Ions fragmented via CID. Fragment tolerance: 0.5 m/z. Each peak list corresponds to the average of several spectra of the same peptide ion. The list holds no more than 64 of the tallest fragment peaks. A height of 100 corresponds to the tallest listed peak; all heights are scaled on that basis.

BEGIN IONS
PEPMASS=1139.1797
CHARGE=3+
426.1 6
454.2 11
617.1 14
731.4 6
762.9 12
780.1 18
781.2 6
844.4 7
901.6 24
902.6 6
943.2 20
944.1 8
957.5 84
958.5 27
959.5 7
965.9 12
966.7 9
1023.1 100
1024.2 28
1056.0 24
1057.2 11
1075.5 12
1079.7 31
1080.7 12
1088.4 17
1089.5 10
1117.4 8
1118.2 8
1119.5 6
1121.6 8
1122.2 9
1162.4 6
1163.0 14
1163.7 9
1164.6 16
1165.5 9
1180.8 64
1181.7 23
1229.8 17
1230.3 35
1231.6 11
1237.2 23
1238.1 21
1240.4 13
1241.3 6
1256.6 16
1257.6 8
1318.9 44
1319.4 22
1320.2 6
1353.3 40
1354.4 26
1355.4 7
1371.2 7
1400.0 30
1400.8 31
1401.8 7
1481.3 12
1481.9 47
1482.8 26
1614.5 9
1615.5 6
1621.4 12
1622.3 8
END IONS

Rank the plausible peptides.
Q(-17.03)ENVYYYITTLNENYHMPAMPEGAEEGIR, 99%

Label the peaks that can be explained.
426.1 -> a4, 454.2 -> b4, 617.1 -> b5, 731.4 -> y7, 762.9 -> y14^2, 780.1 -> b6, 781.2 -> b6 13C, 844.4 -> y15^2, 901.6 -> y16^2, 943.2 -> b7, 944.1 -> b7 13C, 957.5 -> y9, 958.5 -> y9 13C, 965.9 -> y17^2, 1023.1 -> y18^2, 1079.7 -> y19^2, 1088.4 -> y10, 1089.5 -> y10 13C, 1164.6 -> b19^2, 1180.8 -> y21^2, 1230.3 -> b20^2, 1237.2 -> y22^2, 1240.4 -> b10-H2O, 1256.6 -> y12, 1257.6 -> y12 13C, 1318.9 -> y23^2, 1400.0 -> y24^2, 1481.9 -> y25^2, 1614.5 -> b13, 1615.5 -> b13 13C, 1621.4 -> b28^2

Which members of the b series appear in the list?
b4, b5, b6, b7, b13, b19, b20 and b28.

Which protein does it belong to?
Pyruvate dehydrogenase E1 component (aceE, P0AFG8), residues 683 to 711.